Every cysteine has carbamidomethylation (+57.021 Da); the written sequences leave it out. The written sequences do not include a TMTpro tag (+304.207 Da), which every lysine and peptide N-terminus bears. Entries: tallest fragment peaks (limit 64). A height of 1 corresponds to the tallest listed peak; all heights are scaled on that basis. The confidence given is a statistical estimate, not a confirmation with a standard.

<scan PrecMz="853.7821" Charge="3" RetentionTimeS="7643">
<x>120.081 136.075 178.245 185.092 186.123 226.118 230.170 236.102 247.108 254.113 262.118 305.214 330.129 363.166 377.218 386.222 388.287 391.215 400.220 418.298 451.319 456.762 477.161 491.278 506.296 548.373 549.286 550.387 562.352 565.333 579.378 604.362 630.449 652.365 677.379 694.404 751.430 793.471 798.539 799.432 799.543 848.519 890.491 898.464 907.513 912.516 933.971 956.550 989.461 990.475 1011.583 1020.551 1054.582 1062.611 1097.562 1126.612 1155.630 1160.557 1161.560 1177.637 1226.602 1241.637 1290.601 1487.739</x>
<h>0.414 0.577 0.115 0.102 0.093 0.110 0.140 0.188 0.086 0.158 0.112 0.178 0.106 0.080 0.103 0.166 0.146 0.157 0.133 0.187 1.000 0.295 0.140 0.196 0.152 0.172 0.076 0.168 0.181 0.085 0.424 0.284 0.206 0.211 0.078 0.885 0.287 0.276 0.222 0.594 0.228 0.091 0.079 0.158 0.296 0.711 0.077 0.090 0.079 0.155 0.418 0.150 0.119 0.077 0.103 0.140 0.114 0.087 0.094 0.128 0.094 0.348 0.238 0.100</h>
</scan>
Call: LM[+15.9949]SFLVDDYTFNVDQK
Chance of being right: 99%
Monoisotopic mass: 2558.3224 Da; Cleavages seen: 15 of 15; Measured neutral mass: 2558.324 Da
Peak assignments: immonium F (120.081) | immonium Y (136.075) | int. FN (262.118) | tag ion (305.214) | int. VDD (330.129) | int. TFN (363.166) | b1 (418.298) | y1 (451.319) | y2-NH3 (562.352) | b2 (565.333) | y2 (579.378) | b3 (652.365) | y3-NH3 (677.379) | y3 (694.404) | y4 (793.471) | b4 (799.432) | b5-CH4SO (848.519) | y5-NH3 (890.491) | y5 (907.513) | b5 (912.516) | b6 (1011.583) | y6 (1054.582) | b7-CH4SO (1062.611) | b7 (1126.612) | y7 (1155.630) | b8-CH4SO (1177.637) | b8 (1241.637) | b10-H2O (1487.739)

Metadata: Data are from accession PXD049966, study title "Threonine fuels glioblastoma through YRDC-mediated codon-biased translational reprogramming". organism=Homo sapiens. The sample: strain: GSC456; material: glioblastoma stem cells; health: glioblastoma; fraction: 04. Digestion of the proteins employed trypsin. The fragmentation method was HCD, and the measurements were made on Orbitrap Fusion Lumos.